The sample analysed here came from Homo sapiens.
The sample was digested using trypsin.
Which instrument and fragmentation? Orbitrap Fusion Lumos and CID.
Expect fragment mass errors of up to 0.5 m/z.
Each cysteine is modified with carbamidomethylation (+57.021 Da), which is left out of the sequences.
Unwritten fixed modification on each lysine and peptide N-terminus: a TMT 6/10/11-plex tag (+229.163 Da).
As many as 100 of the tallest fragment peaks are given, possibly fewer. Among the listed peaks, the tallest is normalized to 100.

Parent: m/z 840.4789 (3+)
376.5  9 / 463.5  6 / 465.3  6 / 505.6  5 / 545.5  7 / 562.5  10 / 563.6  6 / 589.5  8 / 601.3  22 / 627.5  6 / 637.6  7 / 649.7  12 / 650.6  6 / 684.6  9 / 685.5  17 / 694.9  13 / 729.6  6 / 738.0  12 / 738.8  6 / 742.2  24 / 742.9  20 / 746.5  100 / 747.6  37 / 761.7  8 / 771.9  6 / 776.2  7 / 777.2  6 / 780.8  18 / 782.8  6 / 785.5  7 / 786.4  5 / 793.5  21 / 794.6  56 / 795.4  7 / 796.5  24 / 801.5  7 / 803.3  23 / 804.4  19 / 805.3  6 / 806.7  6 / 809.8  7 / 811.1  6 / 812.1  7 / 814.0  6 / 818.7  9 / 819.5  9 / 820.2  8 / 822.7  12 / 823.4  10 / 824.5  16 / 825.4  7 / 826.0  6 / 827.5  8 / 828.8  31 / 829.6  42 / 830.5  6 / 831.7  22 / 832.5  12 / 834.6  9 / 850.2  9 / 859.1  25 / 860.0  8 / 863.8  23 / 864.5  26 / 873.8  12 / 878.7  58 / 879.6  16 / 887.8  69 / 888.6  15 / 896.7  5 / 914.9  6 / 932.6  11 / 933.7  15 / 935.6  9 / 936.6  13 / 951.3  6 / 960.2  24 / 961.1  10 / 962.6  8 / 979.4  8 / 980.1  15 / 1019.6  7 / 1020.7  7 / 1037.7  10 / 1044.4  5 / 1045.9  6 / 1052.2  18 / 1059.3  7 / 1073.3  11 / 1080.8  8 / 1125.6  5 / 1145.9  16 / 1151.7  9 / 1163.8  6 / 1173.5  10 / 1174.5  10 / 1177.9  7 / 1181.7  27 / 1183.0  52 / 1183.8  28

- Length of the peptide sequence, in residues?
  17 residues long.

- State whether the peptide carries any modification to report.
  No modifications to list.

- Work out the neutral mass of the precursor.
  Take the m/z, subtract 1.00728, multiply what remains by 3, and you get 2518.415 Da.

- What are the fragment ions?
  y1 376.5
y3 562.5
b3 601.3
b9²⁺ 738.0
y5 746.5
y5 iso1 747.6
b10²⁺ 794.6
b5 803.3
y6-H2O 827.5
prec-H2O³⁺ 834.6
y12²⁺ 859.1
b12-H2O²⁺ 878.7
b12²⁺ 887.8
y7 932.6
y14²⁺ 960.2

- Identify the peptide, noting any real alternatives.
  #1 QQDSDKLNSLSVPSVSK: very strong